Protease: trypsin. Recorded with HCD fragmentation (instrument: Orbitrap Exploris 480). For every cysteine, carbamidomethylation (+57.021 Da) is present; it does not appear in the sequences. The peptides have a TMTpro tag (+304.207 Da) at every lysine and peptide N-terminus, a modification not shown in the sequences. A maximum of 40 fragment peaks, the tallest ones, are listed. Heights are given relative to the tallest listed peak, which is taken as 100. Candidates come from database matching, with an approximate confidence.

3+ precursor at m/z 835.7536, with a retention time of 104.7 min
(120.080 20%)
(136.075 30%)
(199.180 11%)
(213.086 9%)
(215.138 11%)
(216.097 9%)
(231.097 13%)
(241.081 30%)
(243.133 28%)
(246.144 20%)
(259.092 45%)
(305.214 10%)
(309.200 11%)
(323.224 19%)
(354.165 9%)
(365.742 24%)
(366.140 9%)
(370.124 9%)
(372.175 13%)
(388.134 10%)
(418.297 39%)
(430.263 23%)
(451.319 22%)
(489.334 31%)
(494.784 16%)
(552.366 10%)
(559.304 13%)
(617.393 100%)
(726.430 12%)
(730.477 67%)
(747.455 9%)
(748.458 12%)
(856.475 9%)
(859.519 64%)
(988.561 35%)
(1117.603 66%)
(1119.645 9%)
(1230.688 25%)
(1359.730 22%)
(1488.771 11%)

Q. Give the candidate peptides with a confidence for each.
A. {"IAQLEEELEEEQGNTELIN": "99%"}

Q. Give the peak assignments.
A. y2 at 246.144; b1 at 418.297; b2 at 489.334; b3 at 617.393; b4 at 730.477; b5 at 859.519; b6 at 988.561; b7 at 1117.603; b8 at 1230.688; b9 at 1359.730; b10 at 1488.771; int TE-H2O at 213.086; int LE-CO at 215.138; int NT at 216.097; int TE at 231.097; int EE-H2O at 241.081; int LE at 243.133; int EE at 259.092; int LEE-H2O at 354.165; int EEE-H2O at 370.124; int LEE at 372.175; int EEE at 388.134; cleaved tag at 305.214

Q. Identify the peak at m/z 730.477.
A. What appears at m/z 730.477 is b4, namely the first 4 residues (IAQL), charge 1+.

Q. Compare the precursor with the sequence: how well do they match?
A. We calculate m/z 835.7558, so the error is -2.6 ppm.

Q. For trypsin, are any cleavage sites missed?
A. Missed cleavages: none.